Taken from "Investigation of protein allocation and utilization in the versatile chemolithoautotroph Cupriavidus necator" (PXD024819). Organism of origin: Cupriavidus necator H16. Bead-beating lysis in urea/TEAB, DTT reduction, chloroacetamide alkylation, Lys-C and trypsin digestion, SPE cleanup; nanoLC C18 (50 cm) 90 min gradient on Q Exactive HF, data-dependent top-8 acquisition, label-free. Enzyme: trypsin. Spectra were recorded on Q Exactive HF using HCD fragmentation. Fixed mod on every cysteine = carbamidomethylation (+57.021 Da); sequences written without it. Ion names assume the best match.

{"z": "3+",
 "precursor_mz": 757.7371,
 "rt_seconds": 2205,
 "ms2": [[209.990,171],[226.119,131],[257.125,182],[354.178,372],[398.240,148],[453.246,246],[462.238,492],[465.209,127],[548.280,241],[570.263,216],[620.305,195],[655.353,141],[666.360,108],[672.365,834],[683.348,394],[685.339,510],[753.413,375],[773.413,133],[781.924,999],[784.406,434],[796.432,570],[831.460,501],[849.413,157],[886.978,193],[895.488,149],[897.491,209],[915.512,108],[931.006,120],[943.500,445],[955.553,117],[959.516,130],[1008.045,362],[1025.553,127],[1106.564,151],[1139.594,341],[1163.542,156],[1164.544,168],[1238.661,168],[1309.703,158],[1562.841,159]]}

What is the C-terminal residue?
Arginine, written R.

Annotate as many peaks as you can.
y5 548.280
y6 685.339
y7 784.406
y8 897.491
y9 1025.553
y10 1139.594
y11 1238.661
y12 1309.703
y12²⁺ 655.353
y14²⁺ 753.413
y15 1562.841
y15²⁺ 781.924
y16²⁺ 831.460
y17²⁺ 895.488
y18²⁺ 931.006
y19²⁺ 959.516
y20²⁺ 1008.045
y20³⁺ 672.365
b3 257.125
b4 354.178
y15-NH3²⁺ 773.413
y17-NH3²⁺ 886.978
b6-NH3 465.209
internal PGA 226.119
internal PGAQV 453.246

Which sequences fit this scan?
AANPGAQVGPVAVNQIVHTSNAR [99%]